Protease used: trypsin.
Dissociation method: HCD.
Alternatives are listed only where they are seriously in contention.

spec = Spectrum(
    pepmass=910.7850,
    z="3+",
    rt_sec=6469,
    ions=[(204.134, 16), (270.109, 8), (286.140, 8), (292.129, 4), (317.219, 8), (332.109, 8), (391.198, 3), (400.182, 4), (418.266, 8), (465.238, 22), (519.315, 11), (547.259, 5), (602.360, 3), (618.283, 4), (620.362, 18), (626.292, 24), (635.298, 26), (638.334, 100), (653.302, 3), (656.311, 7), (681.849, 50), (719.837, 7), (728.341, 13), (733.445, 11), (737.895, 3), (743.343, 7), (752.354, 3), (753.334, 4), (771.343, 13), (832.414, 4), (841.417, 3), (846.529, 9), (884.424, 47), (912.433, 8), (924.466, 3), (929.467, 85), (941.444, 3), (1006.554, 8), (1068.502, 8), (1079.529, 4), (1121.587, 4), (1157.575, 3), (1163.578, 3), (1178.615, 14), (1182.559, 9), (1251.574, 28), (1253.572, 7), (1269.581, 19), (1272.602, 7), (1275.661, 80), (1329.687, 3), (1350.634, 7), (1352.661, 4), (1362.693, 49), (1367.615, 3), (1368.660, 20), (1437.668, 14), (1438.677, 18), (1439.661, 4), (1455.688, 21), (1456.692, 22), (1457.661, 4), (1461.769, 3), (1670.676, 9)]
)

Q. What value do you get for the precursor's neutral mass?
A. Multiplying (m/z − 1.00728) by 3 gives a neutral mass of 2729.333 Da.

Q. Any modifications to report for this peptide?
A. Yes, the peptide carries carbamylation on the N-terminus and carbamidomethylation on C17.

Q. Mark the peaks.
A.
ion	m/z
y12²⁺	638.334
y12	1275.661
y13²⁺	681.849
y13	1362.693
b7	884.424
b11-H2O	1251.574
b11²⁺	635.298
b11-H2O²⁺	626.292
b13 13C	1456.692
b13	1455.688
b12	1368.660
b11	1269.581
y6	620.362
b13-NH3	1438.677
y2	204.134
y11	1178.615
b13-H2O	1437.668
b6	771.343
b13²⁺	728.341
y5	519.315
y7	733.445
b10	1182.559
y8	846.529
y3	317.219
b2	286.140
y9	1006.554
b9	1068.502
y4	418.266
int. PGD	270.109
b12-H2O	1350.634
int. PGDC(+57.02)LL	656.311
a6	743.343
b13-NH3²⁺	719.837
b4	547.259
b3	400.182
b6-H2O	753.334
y10	1121.587
y22-NH3²⁺	1157.575
y14	1461.769

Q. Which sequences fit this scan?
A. (+43.01)-ELNFSHLPSNSVSPGDC(+57.02)LLTTTLGK (99%)

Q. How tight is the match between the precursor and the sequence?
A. With a calculated m/z of 910.7850, the error comes to 0.0 ppm.

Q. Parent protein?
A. RecQ-like DNA helicase BLM (BLM, P54132), residues 452 to 476.